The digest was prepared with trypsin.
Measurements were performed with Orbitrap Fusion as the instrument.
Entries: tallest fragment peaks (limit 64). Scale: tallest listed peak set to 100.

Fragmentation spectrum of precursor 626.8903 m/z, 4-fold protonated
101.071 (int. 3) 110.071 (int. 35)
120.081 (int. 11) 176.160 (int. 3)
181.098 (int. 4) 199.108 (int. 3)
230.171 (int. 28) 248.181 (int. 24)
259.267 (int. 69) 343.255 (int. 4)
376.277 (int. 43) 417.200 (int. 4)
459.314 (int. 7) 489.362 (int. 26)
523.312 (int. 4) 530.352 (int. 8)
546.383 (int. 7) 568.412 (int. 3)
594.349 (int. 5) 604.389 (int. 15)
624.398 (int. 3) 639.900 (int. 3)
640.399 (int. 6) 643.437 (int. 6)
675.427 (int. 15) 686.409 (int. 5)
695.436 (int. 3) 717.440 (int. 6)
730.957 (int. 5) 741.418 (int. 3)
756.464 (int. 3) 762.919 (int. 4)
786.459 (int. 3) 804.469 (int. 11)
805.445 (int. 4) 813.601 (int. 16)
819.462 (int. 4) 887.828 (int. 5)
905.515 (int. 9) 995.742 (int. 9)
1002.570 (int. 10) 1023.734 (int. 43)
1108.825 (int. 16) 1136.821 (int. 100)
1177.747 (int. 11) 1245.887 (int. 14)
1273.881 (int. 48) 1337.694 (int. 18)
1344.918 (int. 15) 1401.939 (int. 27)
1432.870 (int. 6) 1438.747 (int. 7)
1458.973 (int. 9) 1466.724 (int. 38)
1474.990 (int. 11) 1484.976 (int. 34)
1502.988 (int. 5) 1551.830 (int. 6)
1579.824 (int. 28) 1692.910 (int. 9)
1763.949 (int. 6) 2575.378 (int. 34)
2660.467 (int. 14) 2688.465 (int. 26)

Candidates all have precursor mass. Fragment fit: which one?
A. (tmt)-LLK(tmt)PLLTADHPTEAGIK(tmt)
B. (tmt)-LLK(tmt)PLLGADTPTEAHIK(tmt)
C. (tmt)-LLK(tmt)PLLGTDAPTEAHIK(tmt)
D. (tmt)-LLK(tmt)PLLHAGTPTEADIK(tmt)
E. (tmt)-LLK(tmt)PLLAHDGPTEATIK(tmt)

The answer is D. Looking at matched b and y ions, we get 8 for A, 7 for B, 7 for C, 16 for D and 9 for E.

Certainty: near certain
Peaks accounted for:
110.071	immonium H
181.098	TP-18 internal
199.108	TP internal
230.171	whole tag
343.255	b(1)
376.277	y(1)
489.362	y(2)
604.389	y(3)
675.427	y(4)
741.418	y(12)^2
786.459	y(5)-18
804.469	y(5)
813.601	b(3)
905.515	y(6)
995.742	a(5)
1002.570	y(7)
1023.734	b(5)
1108.825	a(6)
1136.821	b(6)
1245.887	a(7)
1273.881	b(7)
1344.918	b(8)
1401.939	b(9)
1474.990	a(10)
1484.976	b(10)-18
1502.988	b(10)